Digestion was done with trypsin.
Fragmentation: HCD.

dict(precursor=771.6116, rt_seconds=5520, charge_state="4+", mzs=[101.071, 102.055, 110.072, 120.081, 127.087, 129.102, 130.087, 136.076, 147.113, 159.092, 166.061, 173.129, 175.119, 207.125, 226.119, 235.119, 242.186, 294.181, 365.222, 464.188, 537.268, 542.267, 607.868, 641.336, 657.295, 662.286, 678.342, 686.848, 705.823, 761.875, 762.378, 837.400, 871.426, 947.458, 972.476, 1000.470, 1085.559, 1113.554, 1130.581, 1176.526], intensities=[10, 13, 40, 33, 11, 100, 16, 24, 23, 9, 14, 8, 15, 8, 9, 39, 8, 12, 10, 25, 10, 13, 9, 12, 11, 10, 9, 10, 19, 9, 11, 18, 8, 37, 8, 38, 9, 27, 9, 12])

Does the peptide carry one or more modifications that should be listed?
No, nothing to report.

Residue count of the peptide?
26 residues.

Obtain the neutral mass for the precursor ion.
Subtract 1.00728 from the m/z and multiply the result by 4: 3082.417 Da.

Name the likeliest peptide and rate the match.
RQQEVETELKMWDPHNDPNAQGDAFK
Reliability: confident
Other candidates: none

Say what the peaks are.
147.11 -> y1; 294.18 -> y2; 365.22 -> y3; 537.27 -> y5; 947.46 -> y9; 1176.53 -> y11; 657.30 -> y12 2+; 705.82 -> y13 2+; 542.27 -> b4; 641.34 -> b5; 871.43 -> b7; 1000.47 -> b8; 1113.55 -> b9; 686.85 -> b11 2+; 837.40 -> b13 2+; 129.10 -> y1-H2O; 130.09 -> y1-NH3; 972.48 -> a8; 1085.56 -> a9; 207.13 -> PH-CO internal; 235.12 -> PH internal; 242.19 -> LK internal; 464.19 -> DPHN internal; 101.07 -> imm Q; 102.06 -> imm E; 110.07 -> imm H; 120.08 -> imm F; 159.09 -> imm W

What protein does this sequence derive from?
U1 small nuclear ribonucleoprotein 70 kDa (SNRNP70, P08621), residues 78 to 103.

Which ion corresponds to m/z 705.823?
Identity of m/z 705.823: y13 2+ - the last 13 residues (PHNDPNAQGDAFK), charge 2+.

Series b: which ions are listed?
b4, b5, b7, b8, b9, b11 and b13.